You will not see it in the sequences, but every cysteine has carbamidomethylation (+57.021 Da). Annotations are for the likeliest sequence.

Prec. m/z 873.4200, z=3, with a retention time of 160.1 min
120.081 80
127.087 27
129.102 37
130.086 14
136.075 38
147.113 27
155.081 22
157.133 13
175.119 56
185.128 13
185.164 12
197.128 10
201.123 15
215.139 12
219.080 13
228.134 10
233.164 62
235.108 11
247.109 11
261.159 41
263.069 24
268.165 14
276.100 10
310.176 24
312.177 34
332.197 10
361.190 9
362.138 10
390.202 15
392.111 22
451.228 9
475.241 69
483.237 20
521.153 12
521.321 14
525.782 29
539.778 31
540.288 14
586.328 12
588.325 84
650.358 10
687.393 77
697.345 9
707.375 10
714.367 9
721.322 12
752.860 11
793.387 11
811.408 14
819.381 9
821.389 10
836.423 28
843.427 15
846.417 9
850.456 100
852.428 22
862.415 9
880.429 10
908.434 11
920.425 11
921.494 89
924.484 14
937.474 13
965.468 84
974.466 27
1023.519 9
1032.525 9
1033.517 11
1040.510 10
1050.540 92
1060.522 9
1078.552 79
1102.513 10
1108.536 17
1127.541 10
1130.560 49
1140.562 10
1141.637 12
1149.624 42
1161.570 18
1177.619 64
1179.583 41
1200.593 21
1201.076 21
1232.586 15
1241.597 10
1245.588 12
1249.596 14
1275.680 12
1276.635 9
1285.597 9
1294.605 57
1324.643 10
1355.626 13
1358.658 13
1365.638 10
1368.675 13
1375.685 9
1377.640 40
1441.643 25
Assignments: y1 (175.119), y2 (312.177), y3 (475.241), y4 (588.325), y5 (687.393), y6 (850.456), y7 (921.494), y8 (1050.540), y9 (1179.583), y10 (1294.605), y11 (1441.643), y11++ (721.322), y20++ (1232.586), b2 (155.081), b5 (521.321), b5++ (261.159), b6 (650.358), b7 (707.375), b8 (836.423), b9 (965.468), b9++ (483.237), b10 (1078.552), b10++ (539.778), b11 (1177.619), b12 (1324.643), y8-H2O (1032.525), y8-NH3 (1033.517), y9-H2O (1161.570), y11-CH4SO (1377.640), y20-CH4SO++ (1200.593), b13-CH4SO (1375.685), a2 (127.087), a9 (937.474), a11 (1149.624), int(AY) (235.108), int(VM(+15.99)) (247.109), int(M(+15.99)D) (263.069), int(VM(+15.99)D) (362.138), int(M(+15.99)DE) (392.111), int(M(+15.99)DEE) (521.153), Imm-Y (136.075)
Candidate peptides:
1) GPPLREGEELVM(+15.99)DEEAYVLYHR (0.99)
Error: -3.8 ppm
Bond coverage: 18 of 21
Source protein: Glutamate-rich WD repeat-containing protein 1 (GRWD1, Q9BQ67)
Residues: 38-59
Protein's organism: Homo sapiens
Precursor neutral mass: 2617.238 Da

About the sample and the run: The specimen is from Homo sapiens. Experimental condition: run type: fraction series; strain: HEK293; material: cells; dose: 250 µg peptide; fraction: 03. Digestion enzyme: trypsin. Fragmentation type: HCD.